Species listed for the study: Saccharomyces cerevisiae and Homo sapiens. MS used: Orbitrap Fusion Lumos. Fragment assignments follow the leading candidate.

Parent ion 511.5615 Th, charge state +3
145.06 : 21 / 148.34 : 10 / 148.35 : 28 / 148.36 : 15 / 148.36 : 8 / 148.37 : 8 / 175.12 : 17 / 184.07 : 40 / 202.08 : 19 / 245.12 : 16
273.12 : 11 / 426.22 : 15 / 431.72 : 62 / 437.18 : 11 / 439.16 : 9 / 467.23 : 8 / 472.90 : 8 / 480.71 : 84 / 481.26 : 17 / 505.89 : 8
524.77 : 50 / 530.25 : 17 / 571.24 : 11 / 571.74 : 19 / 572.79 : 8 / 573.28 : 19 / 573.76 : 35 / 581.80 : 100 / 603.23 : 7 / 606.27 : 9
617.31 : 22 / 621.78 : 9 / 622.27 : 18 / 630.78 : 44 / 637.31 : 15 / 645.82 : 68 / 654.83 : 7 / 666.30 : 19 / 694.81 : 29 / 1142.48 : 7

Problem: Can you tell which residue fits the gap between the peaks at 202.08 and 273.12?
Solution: Spacing 71.04 -> alanine (A), residue mass 71.04.

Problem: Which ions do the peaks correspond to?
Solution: 145.06 = b2, 175.12 = y1, 184.07 = b3-H2O, 202.08 = b3, 245.12 = a4, 273.12 = b4, 426.22 = y4, 431.72 = y8-H3PO4++, 480.71 = y8++, 481.26 = y9-H3PO4++, 505.89 = precursor-NH3+++, 524.77 = y10-H3PO4++, 530.25 = y9++, 573.76 = y10++, 581.80 = y11-H3PO4++, 617.31 = y12-H3PO4++, 621.78 = y11-H2O++, 622.27 = y11-NH3++, 630.78 = y11++, 645.82 = y13-H3PO4++, 666.30 = y12++, 694.81 = y13++

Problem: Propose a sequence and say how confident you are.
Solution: {"GSGANSVPRNS[Phospho]GGHR": 0.99}

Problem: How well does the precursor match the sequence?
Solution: The expected m/z is 511.5620, making the error -0.9 ppm.

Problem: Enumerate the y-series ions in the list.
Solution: y1, y4, y8, y9, y10, y11, y12 and y13.

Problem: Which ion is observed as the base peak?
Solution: Peak m/z 581.80 -> y11-H3PO4++: the last 11 residues (NSVPRNSGGHR), charge 2+ after loss of phosphoric acid.

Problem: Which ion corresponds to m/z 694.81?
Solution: Peak m/z 694.81 -> y13++: the last 13 residues (GANSVPRNSGGHR), charge 2+.